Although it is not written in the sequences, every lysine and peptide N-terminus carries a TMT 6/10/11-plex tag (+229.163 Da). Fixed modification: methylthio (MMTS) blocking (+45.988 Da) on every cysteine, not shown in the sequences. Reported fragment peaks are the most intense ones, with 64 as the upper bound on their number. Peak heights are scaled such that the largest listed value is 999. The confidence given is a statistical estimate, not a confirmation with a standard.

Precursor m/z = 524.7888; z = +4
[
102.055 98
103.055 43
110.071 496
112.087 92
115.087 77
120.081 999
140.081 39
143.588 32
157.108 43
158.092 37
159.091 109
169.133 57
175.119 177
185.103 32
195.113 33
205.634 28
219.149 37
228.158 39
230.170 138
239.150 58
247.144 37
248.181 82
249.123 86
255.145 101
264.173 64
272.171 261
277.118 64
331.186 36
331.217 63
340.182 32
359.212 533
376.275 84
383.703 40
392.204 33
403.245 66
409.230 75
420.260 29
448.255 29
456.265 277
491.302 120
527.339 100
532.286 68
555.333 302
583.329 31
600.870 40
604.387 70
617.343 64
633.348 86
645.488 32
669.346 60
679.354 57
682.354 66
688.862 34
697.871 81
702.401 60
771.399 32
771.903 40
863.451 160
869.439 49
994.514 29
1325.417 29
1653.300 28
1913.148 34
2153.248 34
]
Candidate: EPVFEFVRPPPYHPR (almost certain)
Mods: only the fixed ones
Chemical formula: C98[13C]4H147N24[15N]O23
Intensity explained: 77%
Bond coverage: 11 of 14
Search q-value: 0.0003
Protein match: Large ribosomal subunit protein mL38 (MRPL38, A0A5F9C3W0)
Taxon: Oryctolagus cuniculus
Peak annotations:
- imm. E, 102.055
- imm. H, 110.071
- imm. R-NH3, 112.087
- imm. F, 120.081
- y1-H2O, 157.108
- y1-NH3, 158.092
- y1, 175.119
- int PP, 195.113
- int VF-CO, 219.149
- whole tag, 230.170
- int VF, 247.144
- int FE-CO, 249.123
- y2-NH3, 255.145
- y2, 272.171
- int FE, 277.118
- a1, 331.217
- b1, 359.212
- y6++, 383.703
- y3-NH3, 392.204
- int FVR, 403.245
- y3, 409.230
- b2, 456.265
- a3, 527.339
- int EFVR, 532.286
- b3, 555.333
- b8++, 617.343
- y10++, 633.348
- y5, 669.346
- y11-H2O++, 688.862
- y11++, 697.871
- b4, 702.401
- y12++, 771.399
- y12++ M+1, 771.903
- y7, 863.451

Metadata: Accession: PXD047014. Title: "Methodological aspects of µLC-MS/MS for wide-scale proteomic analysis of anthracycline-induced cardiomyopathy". The specimen is from Oryctolagus cuniculus. Recorded for this sample: strain: New Zealand White; material: left ventricular myocardium; tmt channels: daunorubicin-treated and saline control, 3 animals each. Digest: trypsin. Fragmentation was carried out by HCD, with Q Exactive as the instrument.